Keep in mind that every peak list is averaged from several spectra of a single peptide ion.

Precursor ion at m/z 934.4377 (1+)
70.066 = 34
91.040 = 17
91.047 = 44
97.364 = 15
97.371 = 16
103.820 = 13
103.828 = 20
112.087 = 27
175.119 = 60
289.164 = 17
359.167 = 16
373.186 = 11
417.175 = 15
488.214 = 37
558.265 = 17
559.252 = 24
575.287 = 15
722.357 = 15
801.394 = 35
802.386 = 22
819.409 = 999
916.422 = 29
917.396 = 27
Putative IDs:
1) DPFGAASGGR: 0.99
Share of listed intensity explained: 89%; Bond coverage: 8 of 9; Taxon: Escherichia coli; Order not shown by the fragments: none
Fragment assignments: imm P = 70.066 | imm R-NH3 = 112.087 | y(1) = 175.119 | y(3) = 289.164 | int. PFGA = 373.186 | b(4) = 417.175 | b(5) = 488.214 | y(7)-NH3 = 558.265 | b(6) = 559.252 | y(7) = 575.287 | y(8) = 722.357 | y(9)-H2O = 801.394 | y(9)-NH3 = 802.386 | y(9) = 819.409 | p-H2O = 916.422

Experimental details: Organism of origin: Escherichia coli. MS/MS fragmentation: HCD.